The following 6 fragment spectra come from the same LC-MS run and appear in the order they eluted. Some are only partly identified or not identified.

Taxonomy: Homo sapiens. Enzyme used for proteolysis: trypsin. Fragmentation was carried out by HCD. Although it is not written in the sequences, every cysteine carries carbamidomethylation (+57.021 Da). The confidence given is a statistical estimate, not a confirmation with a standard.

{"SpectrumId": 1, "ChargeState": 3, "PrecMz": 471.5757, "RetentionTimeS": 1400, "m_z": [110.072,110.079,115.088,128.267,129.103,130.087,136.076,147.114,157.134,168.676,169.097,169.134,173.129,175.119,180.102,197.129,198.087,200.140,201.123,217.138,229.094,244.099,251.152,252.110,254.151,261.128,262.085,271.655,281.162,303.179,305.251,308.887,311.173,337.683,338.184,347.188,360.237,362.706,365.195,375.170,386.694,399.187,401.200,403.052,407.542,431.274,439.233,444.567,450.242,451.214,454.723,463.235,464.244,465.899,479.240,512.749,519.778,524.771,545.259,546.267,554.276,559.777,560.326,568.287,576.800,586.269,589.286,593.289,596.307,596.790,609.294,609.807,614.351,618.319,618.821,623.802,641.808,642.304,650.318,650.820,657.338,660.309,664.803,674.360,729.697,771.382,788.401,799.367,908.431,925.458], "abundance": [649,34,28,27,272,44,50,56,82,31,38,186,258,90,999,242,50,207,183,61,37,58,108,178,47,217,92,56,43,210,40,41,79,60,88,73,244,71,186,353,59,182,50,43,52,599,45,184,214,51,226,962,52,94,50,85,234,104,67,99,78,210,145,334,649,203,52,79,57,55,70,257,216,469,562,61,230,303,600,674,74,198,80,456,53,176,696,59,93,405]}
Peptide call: LM(+15.99)NLHNNEAGRK (0.99)
Explained peaks: 110.072 = imm(H), 129.103 = y1-18, 130.087 = y1-17, 147.114 = y1, 197.129 = b2-64, 229.094 = int. NN, 251.152 = int. LH, 252.110 = int. HN, 261.128 = b2, 262.085 = int. M(+15.99)N, 271.655 = y5-18^2, 311.173 = b3-64, 337.683 = y6^2, 360.237 = y3, 365.195 = int. NLH, 375.170 = b3, 431.274 = y4, 450.242 = precursor-64^3, 454.723 = y8-17^2, 463.235 = y8^2, 465.899 = precursor-17^3, 479.240 = int. NLHN, 519.778 = y9^2, 568.287 = y10-17^2, 576.800 = y10^2, 618.319 = y11-64^2, 618.821 = y11-64^2+i, 641.808 = y11-17^2, 642.304 = y11-17^2+i, 650.318 = y11^2, 650.820 = y11^2+i, 657.338 = y6-17, 674.360 = y6, 771.382 = y7-17, 788.401 = y7, 908.431 = y8-17, 925.458 = y8

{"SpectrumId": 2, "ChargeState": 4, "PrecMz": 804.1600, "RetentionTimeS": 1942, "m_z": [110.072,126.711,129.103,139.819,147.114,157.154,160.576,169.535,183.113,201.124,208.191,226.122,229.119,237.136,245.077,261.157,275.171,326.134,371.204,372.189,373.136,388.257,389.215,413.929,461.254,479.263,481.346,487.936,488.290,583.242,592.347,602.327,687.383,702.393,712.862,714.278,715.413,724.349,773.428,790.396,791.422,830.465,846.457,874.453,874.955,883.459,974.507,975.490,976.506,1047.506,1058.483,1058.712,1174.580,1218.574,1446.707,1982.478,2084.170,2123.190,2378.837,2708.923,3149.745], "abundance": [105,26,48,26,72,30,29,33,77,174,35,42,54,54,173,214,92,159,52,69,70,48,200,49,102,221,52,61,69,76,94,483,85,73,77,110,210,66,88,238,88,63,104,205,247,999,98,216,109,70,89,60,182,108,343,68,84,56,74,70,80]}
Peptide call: (+42.01)-YLTVAAIFRGRMSMKEVDEQMLNVQNK (0.90)
Explained peaks: 129.103 = y1-18, 147.114 = y1, 261.157 = y2, 371.204 = y3-18, 372.189 = y3-17, 373.136 = int. DEQ, 389.215 = y3, 488.290 = y4, 602.327 = y5, 702.393 = b12-18^2, 715.413 = y6, 846.457 = y7, 974.507 = y8, 1218.574 = y10, 1446.707 = y12

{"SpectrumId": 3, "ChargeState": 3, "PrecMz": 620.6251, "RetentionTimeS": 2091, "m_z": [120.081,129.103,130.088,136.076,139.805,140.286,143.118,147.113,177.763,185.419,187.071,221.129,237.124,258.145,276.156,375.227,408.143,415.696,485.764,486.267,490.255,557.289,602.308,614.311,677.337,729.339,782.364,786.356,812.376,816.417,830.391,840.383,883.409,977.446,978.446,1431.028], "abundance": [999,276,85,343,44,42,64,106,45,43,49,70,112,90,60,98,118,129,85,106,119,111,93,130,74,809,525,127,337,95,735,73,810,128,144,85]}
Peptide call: RPMATGDTFTYEDVEK (0.99)
Explained peaks: 120.081 = imm(F), 129.103 = y1-18, 130.088 = y1-17, 136.076 = imm(Y), 147.113 = y1, 258.145 = y2-18, 276.156 = y2, 375.227 = y3, 408.143 = int. YED, 415.696 = b8^2, 490.255 = y4, 557.289 = b5, 614.311 = b6, 729.339 = b7, 782.364 = y6, 812.376 = b8-18, 830.391 = b8, 883.409 = y7, 977.446 = b9, 978.446 = b9+i

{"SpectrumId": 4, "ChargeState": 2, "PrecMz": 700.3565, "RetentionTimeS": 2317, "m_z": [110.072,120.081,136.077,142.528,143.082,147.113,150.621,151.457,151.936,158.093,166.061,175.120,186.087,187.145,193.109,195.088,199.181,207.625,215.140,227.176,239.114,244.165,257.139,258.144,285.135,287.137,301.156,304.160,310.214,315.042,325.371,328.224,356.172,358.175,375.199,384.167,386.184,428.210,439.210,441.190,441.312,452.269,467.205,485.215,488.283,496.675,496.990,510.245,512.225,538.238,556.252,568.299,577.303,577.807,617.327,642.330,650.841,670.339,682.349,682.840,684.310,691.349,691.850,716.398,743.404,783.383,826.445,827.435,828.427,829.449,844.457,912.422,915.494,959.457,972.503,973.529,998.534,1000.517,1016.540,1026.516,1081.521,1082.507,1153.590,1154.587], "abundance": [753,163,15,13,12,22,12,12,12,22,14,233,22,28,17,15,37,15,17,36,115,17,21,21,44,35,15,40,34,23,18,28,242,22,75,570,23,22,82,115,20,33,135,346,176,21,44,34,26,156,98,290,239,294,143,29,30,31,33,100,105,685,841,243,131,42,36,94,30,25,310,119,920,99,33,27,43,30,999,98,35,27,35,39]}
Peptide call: (+42.01)-GFHTAQVELAER (0.99)
Explained peaks: 110.072 = imm(H), 120.081 = imm(F), 158.093 = y1-17, 175.120 = y1, 239.114 = int. HT, 257.139 = int. FH-28, 285.135 = int. FH, 287.137 = y2-17, 304.160 = y2, 356.172 = a3, 358.175 = y3-17, 375.199 = y3, 384.167 = b3, 386.184 = int. FHT, 467.205 = b4-18, 485.215 = b4, 488.283 = y4, 538.238 = b5-18, 556.252 = b5, 568.299 = y10-18^2, 577.303 = y10^2, 577.807 = y10^2+i, 617.327 = y5, 642.330 = y11-17^2, 650.841 = y11^2, 684.310 = b6, 691.349 = precursor-18^2, 691.850 = precursor-18^2+i, 716.398 = y6, 783.383 = b7, 826.445 = y7-18, 827.435 = y7-17, 844.457 = y7, 912.422 = b8, 915.494 = y8, 998.534 = y9-18, 1016.540 = y9, 1153.590 = y10, 1154.587 = y10+i

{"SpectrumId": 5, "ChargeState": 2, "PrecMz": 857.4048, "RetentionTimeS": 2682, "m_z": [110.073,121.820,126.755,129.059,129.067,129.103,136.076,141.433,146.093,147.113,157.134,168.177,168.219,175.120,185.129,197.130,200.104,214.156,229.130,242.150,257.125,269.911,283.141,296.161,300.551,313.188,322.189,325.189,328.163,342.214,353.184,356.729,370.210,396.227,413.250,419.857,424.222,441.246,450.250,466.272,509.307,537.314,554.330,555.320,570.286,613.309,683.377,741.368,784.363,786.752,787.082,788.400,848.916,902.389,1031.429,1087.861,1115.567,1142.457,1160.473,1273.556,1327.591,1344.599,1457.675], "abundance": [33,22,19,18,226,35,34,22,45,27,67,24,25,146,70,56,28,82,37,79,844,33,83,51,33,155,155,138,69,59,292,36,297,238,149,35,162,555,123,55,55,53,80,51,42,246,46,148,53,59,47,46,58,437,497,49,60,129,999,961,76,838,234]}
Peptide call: GAQLAIEECQ(+0.98)YQFR (0.99)
Explained peaks: 129.067 = b2, 136.076 = imm(Y), 157.134 = int. LA-28, 175.120 = y1, 185.129 = int. LA, 200.104 = int. AQ, 214.156 = int. QL-28, 229.130 = a3, 242.150 = int. QL, 257.125 = b3, 313.188 = int. AQL, 322.189 = y2, 342.214 = a4, 353.184 = b4-17, 370.210 = b4, 413.250 = a5, 424.222 = b5-17, 441.246 = b5, 450.250 = y3, 554.330 = b6, 613.309 = y4, 683.377 = b7, 784.363 = y12-18^2, 902.389 = y6, 1031.429 = y7, 1142.457 = y8-18, 1160.473 = y8, 1273.556 = y9, 1344.599 = y10, 1457.675 = y11

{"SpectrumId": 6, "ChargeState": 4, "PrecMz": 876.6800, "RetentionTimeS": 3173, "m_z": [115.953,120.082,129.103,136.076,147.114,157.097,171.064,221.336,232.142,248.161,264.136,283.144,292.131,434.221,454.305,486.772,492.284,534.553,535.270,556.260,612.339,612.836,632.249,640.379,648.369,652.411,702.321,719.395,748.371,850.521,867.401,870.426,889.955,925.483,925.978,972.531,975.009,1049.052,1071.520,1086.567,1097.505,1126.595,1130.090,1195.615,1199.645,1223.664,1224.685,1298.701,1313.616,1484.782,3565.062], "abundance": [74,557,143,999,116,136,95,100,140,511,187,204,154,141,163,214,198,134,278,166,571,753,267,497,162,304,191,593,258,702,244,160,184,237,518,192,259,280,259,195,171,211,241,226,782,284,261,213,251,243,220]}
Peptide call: QYPANQGQEVEYFVAGTHPYPPGPGVALTADTK selected as M+1 (0.80); QYPANQGQ(+0.98)EVEYFVAGTHPYPPGPGVALTADTK (0.05)
A deamidated peptide is hard to tell from a heavier isotope of the unmodified one.
Explained peaks (top candidate): 120.082 = imm(F), 129.103 = y1-18, 136.076 = imm(Y), 147.114 = y1, 157.097 = int. GV, 248.161 = y2, 264.136 = a2, 292.131 = b2, 434.221 = y4, 486.772 = y10^2, 535.270 = y5, 556.260 = b5-18, 612.339 = y13^2, 612.836 = y13^2+i, 648.369 = y6, 702.321 = b6, 719.395 = y7, 889.955 = y18^2, 925.483 = y19^2, 925.978 = y19^2+i, 972.531 = y10, 975.009 = y20^2, 1097.505 = b10-18, 1126.595 = y12, 1130.090 = y22^2, 1223.664 = y13